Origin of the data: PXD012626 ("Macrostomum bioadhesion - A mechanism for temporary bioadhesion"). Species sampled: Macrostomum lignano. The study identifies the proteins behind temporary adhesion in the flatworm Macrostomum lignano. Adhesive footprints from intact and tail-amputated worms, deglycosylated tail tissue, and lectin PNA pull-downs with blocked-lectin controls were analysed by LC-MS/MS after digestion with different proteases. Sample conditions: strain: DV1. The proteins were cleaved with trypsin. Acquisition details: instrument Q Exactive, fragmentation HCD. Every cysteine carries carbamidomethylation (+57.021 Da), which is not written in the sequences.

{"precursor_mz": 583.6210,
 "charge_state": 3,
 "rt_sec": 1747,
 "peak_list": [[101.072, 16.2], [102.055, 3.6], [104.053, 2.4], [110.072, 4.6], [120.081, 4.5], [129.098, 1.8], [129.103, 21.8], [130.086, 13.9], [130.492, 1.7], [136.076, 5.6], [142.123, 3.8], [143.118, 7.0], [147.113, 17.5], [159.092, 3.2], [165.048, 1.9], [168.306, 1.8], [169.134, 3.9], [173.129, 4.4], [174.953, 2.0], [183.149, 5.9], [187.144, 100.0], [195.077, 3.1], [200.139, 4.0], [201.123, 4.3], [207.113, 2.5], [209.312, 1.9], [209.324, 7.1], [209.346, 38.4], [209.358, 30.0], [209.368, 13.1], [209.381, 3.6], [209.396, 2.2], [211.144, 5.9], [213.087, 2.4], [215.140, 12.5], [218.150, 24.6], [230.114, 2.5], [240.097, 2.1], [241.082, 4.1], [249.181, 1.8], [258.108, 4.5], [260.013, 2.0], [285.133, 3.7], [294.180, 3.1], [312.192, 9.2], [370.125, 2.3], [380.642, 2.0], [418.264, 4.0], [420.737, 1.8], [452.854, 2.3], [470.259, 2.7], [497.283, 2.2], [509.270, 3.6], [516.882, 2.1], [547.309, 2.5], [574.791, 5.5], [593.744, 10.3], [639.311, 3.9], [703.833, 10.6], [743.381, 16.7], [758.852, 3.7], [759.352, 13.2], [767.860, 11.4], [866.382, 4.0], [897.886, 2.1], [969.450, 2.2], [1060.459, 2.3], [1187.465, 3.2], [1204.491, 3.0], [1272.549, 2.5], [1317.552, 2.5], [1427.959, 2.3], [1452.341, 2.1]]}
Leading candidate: TLQEEMARQDESLAK
Confidence in the match: 0.50
Close rivals: TLQEEMARQDESIAK (0.50)
The I/L forms fit the peaks equally well.
Labelled peaks for the first candidate:
- 101.07: immonium Q
- 102.06: immonium E
- 104.05: immonium M
- 129.10: y1-H2O
- 130.09: y1-NH3
- 147.11: y1
- 187.14: a2
- 200.14: y2-H2O
- 201.12: y2-NH3
- 215.14: b2
- 218.15: y2
- 230.11: QE-CO internal
- 240.10: QE-H2O internal
- 258.11: QE internal
- 418.26: y4
- 509.27: y9++
- 547.31: y5
- 574.79: y10++
- 639.31: y11++
- 703.83: y12++
- 758.85: y13-H2O++
- 759.35: y13-NH3++
- 767.86: y13++